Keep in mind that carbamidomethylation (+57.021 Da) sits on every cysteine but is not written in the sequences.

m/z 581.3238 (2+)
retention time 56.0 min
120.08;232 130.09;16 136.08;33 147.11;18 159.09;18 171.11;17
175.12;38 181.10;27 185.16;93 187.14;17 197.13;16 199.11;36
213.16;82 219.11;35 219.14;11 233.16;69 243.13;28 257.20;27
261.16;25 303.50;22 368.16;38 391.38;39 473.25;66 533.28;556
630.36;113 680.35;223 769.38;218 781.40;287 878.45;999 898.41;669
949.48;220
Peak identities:
120.08: F immonium
171.11: internal-PT-CO
175.12: y(1)
181.10: internal-PT-H2O
185.16: a(2)
199.11: internal-PT
213.16: b(2)
533.28: y(5)
680.35: y(6)
781.40: y(7)
878.45: y(8)
949.48: y(9)
Assignment: VLAPTFPGFGR
Chance of being right: 99%
Mods: none; Formula: C56H84N14O13; Calculated monoisotopic mass: 1160.6342 Da; Mass error: -1.0 ppm; Bonds covered: 6 of 10; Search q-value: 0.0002; From protein: Photolyase/cryptochrome alpha/beta domain-containing protein (CHLRE_13g586350v5, A0A2K3D0R8); Location: 545-555; Protein's organism: Chlamydomonas reinhardtii; Measured neutral mass: 1160.633 Da

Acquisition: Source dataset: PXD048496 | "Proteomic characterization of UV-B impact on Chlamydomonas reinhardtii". The sample was sourced from Chlamydomonas reinhardtii. Sample conditions: material: cells, membrane-enriched pellet; treatment: UV-B; time: 16 h; medium: High Salt Medium. Proteolytic enzyme: trypsin. Mass spectrometer: Q Exactive HF.